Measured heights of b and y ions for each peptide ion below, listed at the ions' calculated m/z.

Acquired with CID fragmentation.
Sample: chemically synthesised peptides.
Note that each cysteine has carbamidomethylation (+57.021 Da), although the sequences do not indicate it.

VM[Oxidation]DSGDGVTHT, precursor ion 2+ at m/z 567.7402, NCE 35
pic 247.111 intensité 27 <b2+>
pic 257.124 intensité 5 <y2+>
pic 358.172 intensité 14 <y3+>
pic 362.138 intensité 11 <b3+>
pic 444.688 intensité 7 <y9++>
pic 449.170 intensité 23 <b4+>
pic 457.241 intensité 5 <y4+>
pic 506.192 intensité 5 <b5+>
pic 508.211 intensité 30 <b10++>
pic 514.262 intensité 25 <y5+>
pic 518.206 intensité 45 <y10++>
pic 621.218 intensité 14 <b6+>
pic 629.289 intensité 7 <y6+>
pic 686.310 intensité 23 <y7+>
pic 773.342 intensité 18 <y8+>
pic 777.308 intensité 7 <b8+>
pic 878.356 intensité 5 <b9+>
pic 888.369 intensité 100 <y9+>
pic 1035.405 intensité 5 <y10+>

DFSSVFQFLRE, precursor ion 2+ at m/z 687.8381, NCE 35
pic 263.103 intensité 8 <b2+>
pic 304.162 intensité 43 <y2+>
pic 350.135 intensité 6 <b3+>
pic 417.246 intensité 20 <y3+>
pic 437.167 intensité 2 <b4+>
pic 469.758 intensité 4 <y7++>
pic 536.235 intensité 19 <b5+>
pic 556.790 intensité 12 <y9++>
pic 564.314 intensité 34 <y4+>
pic 614.311 intensité 100 <b10++>
pic 630.325 intensité 2 <y10++>
pic 692.373 intensité 9 <y5+>
pic 811.362 intensité 14 <b7+>
pic 839.441 intensité 95 <y6+>
pic 938.509 intensité 12 <y7+>
pic 958.430 intensité 11 <b8+>
pic 1025.542 intensité 12 <y8+>
pic 1071.515 intensité 45 <b9+>
pic 1112.573 intensité 16 <y9+>
pic 1227.616 intensité 11 <b10+>

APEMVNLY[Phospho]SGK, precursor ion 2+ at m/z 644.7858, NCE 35
pic 204.134 intensité 2 <y2+>
pic 291.166 intensité 11 <y3+>
pic 298.140 intensité 18 <b3+>
pic 429.180 intensité 18 <b4+>
pic 430.699 intensité 5 <y7++>
pic 496.220 intensité 1 <y8++>
pic 528.249 intensité 32 <b5+>
pic 534.196 intensité 51 <y4+>
pic 560.741 intensité 7 <y9++>
pic 609.267 intensité 76 <y10++>
pic 755.376 intensité 11 <b7+>
pic 761.323 intensité 100 <y6+>
pic 860.391 intensité 53 <y7+>
pic 991.432 intensité 43 <y8+>
pic 998.405 intensité 10 <b8+>
pic 1085.437 intensité 3 <b9+>
pic 1120.474 intensité 13 <y9+>
pic 1142.459 intensité 5 <b10+>

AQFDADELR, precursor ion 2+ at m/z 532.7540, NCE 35
pic 175.119 intensité 32 <y1+>
pic 200.103 intensité 32 <b2+>
pic 288.203 intensité 14 <y2+>
pic 302.158 intensité 2 <y5++>
pic 347.171 intensité 12 <b3+>
pic 359.672 intensité 1 <y6++>
pic 417.246 intensité 7 <y3+>
pic 433.206 intensité 4 <y7++>
pic 462.198 intensité 6 <b4+>
pic 497.235 intensité 9 <y8++>
pic 603.310 intensité 11 <y5+>
pic 648.262 intensité 3 <b6+>
pic 718.337 intensité 30 <y6+>
pic 777.305 intensité 2 <b7+>
pic 865.405 intensité 100 <y7+>
pic 890.389 intensité 3 <b8+>

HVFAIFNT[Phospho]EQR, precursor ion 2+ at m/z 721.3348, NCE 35
pic 237.135 intensité 45 <b2+>
pic 284.666 intensité 70 <b5++>
pic 303.178 intensité 15 <y2+>
pic 358.200 intensité 5 <b6++>
pic 364.142 intensité 6 <y5++>
pic 384.203 intensité 83 <b3+>
pic 415.221 intensité 3 <b7++>
pic 432.220 intensité 22 <y3+>
pic 437.676 intensité 5 <y6++>
pic 455.240 intensité 25 <b4+>
pic 494.218 intensité 8 <y7++>
pic 529.737 intensité 5 <y8++>
pic 568.324 intensité 55 <b5+>
pic 570.250 intensité 9 <b9++>
pic 603.271 intensité 8 <y9++>
pic 613.234 intensité 20 <y4+>
pic 634.279 intensité 7 <b10++>
pic 652.805 intensité 7 <y10++>
pic 715.393 intensité 5 <b6+>
pic 727.277 intensité 3 <y5+>
pic 829.436 intensité 11 <b7+>
pic 874.345 intensité 59 <y6+>
pic 987.430 intensité 30 <y7+>
pic 1010.450 intensité 3 <b8+>
pic 1058.467 intensité 33 <y8+>
pic 1139.492 intensité 6 <b9+>
pic 1205.535 intensité 100 <y9+>
pic 1267.551 intensité 6 <b10+>
pic 1304.604 intensité 9 <y10+>

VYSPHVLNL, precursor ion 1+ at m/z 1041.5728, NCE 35
pic 350.171 intensité 2 <b3+>
pic 447.224 intensité 9 <b4+>
pic 458.297 intensité 1 <y4+>
pic 584.283 intensité 30 <b5+>
pic 595.356 intensité 22 <y5+>
pic 683.351 intensité 96 <b6+>
pic 692.409 intensité 100 <y6+>
pic 779.441 intensité 32 <y7+>
pic 796.435 intensité 94 <b7+>
pic 910.478 intensité 72 <b8+>
pic 942.504 intensité 1 <y8+>

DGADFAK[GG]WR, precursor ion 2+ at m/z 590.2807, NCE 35
pic 173.056 intensité 4 <b2+>
pic 175.119 intensité 9 <y1+>
pic 244.093 intensité 13 <b3+>
pic 337.690 intensité 1 <y4++>
pic 359.120 intensité 26 <b4+>
pic 361.198 intensité 66 <y2+>
pic 410.185 intensité 1 <b7++>
pic 411.224 intensité 8 <y5++>
pic 468.738 intensité 12 <y6++>
pic 503.225 intensité 8 <b8++>
pic 504.257 intensité 12 <y7++>
pic 506.188 intensité 25 <b5+>
pic 532.767 intensité 100 <y8++>
pic 577.225 intensité 29 <b6+>
pic 603.336 intensité 66 <y3+>
pic 674.373 intensité 77 <y4+>
pic 819.363 intensité 36 <b7+>
pic 821.442 intensité 46 <y5+>
pic 936.469 intensité 25 <y6+>
pic 1005.442 intensité 13 <b8+>
pic 1007.506 intensité 2 <y7+>

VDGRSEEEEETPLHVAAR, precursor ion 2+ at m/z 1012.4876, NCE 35
pic 516.217 intensité 1 <b9++>
pic 644.300 intensité 2 <b6+>
pic 763.457 intensité 4 <y7+>
pic 773.342 intensité 2 <b7+>
pic 804.860 intensité 2 <b14++>
pic 854.395 intensité 1 <b15++>
pic 864.505 intensité 8 <y8+>
pic 889.913 intensité 3 <b16++>
pic 902.385 intensité 4 <b8+>
pic 905.440 intensité 100 <y16++>
pic 925.432 intensité 2 <b17++>
pic 962.953 intensité 2 <y17++>
pic 993.548 intensité 3 <y9+>
pic 1122.590 intensité 4 <y10+>
pic 1160.470 intensité 4 <b10+>
pic 1251.633 intensité 6 <y11+>
pic 1380.675 intensité 3 <y12+>
pic 1471.655 intensité 2 <b13+>
pic 1596.750 intensité 3 <y14+>
pic 1849.856 intensité 2 <b17+>

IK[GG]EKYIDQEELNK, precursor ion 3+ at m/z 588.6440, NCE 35
pic 243.140 intensité 6 <b3++>
pic 261.156 intensité 11 <y2+>
pic 356.229 intensité 16 <b2+>
pic 374.240 intensité 26 <y3+>
pic 380.695 intensité 4 <y6++>
pic 388.719 intensité 9 <b5++>
pic 438.209 intensité 4 <y7++>
pic 445.261 intensité 24 <b6++>
pic 485.272 intensité 21 <b3+>
pic 494.751 intensité 6 <y8++>
pic 503.282 intensité 51 <y4+>
pic 566.803 intensité 7 <b8++>
pic 576.283 intensité 2 <y9++>
pic 613.367 intensité 13 <b4+>
pic 631.325 intensité 17 <b9++>
pic 632.325 intensité 53 <y5+>
pic 640.330 intensité 18 <y10++>
pic 695.846 intensité 43 <b10++>
pic 704.851 intensité 100 <y11++>
pic 752.388 intensité 34 <b11++>
pic 760.384 intensité 51 <y6+>
pic 776.430 intensité 29 <b5+>
pic 809.410 intensité 8 <b12++>
pic 825.920 intensité 82 <y12++>
pic 875.411 intensité 72 <y7+>
pic 889.514 intensité 22 <b6+>
pic 988.495 intensité 10 <y8+>
pic 1004.541 intensité 11 <b7+>
pic 1132.600 intensité 3 <b8+>
pic 1151.558 intensité 6 <y9+>
pic 1261.642 intensité 1 <b9+>
pic 1390.685 intensité 1 <b10+>

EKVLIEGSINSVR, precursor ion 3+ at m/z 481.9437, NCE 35
pic 175.119 intensité 2 <y1+>
pic 238.135 intensité 3 <y4++>
pic 258.145 intensité 1 <b2+>
pic 274.187 intensité 2 <y2+>
pic 294.677 intensité 5 <y5++>
pic 338.193 intensité 3 <y6++>
pic 356.716 intensité 2 <b6++>
pic 357.213 intensité 4 <b3+>
pic 361.219 intensité 7 <y3+>
pic 366.704 intensité 10 <y7++>
pic 385.226 intensité 1 <b7++>
pic 428.742 intensité 2 <b8++>
pic 431.225 intensité 9 <y8++>
pic 470.297 intensité 100 <b4+>
pic 475.262 intensité 50 <y4+>
pic 542.306 intensité 5 <b10++>
pic 544.309 intensité 1 <y10++>
pic 583.381 intensité 5 <b5+>
pic 585.822 intensité 2 <b11++>
pic 588.346 intensité 7 <y5+>
pic 593.843 intensité 7 <y11++>
pic 657.891 intensité 2 <y12++>
pic 675.378 intensité 3 <y6+>
pic 712.424 intensité 4 <b6+>
pic 732.400 intensité 7 <y7+>
pic 769.445 intensité 1 <b7+>
pic 856.477 intensité 3 <b8+>

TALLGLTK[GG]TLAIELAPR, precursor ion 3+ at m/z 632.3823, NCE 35
pic 272.172 intensité 45 <y2+>
pic 286.176 intensité 24 <b3+>
pic 293.171 intensité 1 <y5++>
pic 343.209 intensité 70 <y3+>
pic 349.713 intensité 15 <y6++>
pic 385.232 intensité 4 <y7++>
pic 399.260 intensité 18 <b4+>
pic 441.774 intensité 4 <y8++>
pic 456.293 intensité 87 <y4+>
pic 492.298 intensité 9 <y9++>
pic 507.303 intensité 3 <b9++>
pic 563.845 intensité 14 <b10++>
pic 569.366 intensité 41 <b6+>
pic 585.336 intensité 93 <y5+>
pic 599.364 intensité 41 <b11++>
pic 613.367 intensité 24 <y10++>
pic 655.906 intensité 28 <b12++>
pic 663.891 intensité 24 <y11++>
pic 670.413 intensité 12 <b7+>
pic 698.420 intensité 57 <y6+>
pic 720.433 intensité 100 <y12++>
pic 748.943 intensité 72 <y13++>
pic 769.457 intensité 45 <y7+>
pic 776.969 intensité 35 <b14++>
pic 805.485 intensité 55 <y14++>
pic 812.488 intensité 23 <b15++>
pic 861.014 intensité 1 <b16++>
pic 862.027 intensité 30 <y15++>
pic 882.541 intensité 5 <y8+>
pic 897.546 intensité 1 <y16++>
pic 912.551 intensité 17 <b8+>
pic 983.588 intensité 3 <y9+>
pic 1013.599 intensité 6 <b9+>
pic 1126.683 intensité 6 <b10+>
pic 1197.720 intensité 12 <b11+>
pic 1225.726 intensité 3 <y10+>
pic 1310.804 intensité 2 <b12+>

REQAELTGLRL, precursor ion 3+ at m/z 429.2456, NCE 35
pic 243.127 intensité 2 <b4++>
pic 280.182 intensité 22 <y5++>
pic 288.203 intensité 3 <y2+>
pic 307.648 intensité 10 <b5++>
pic 336.724 intensité 15 <y6++>
pic 364.190 intensité 27 <b6++>
pic 401.287 intensité 18 <y3+>
pic 414.714 intensité 100 <b7++>
pic 443.225 intensité 7 <b8++>
pic 458.309 intensité 60 <y4+>
pic 485.247 intensité 12 <b4+>
pic 499.767 intensité 3 <b9++>
pic 559.356 intensité 28 <y5+>
pic 577.817 intensité 27 <b10++>
pic 614.289 intensité 28 <b5+>
pic 672.440 intensité 7 <y6+>
pic 727.373 intensité 13 <b6+>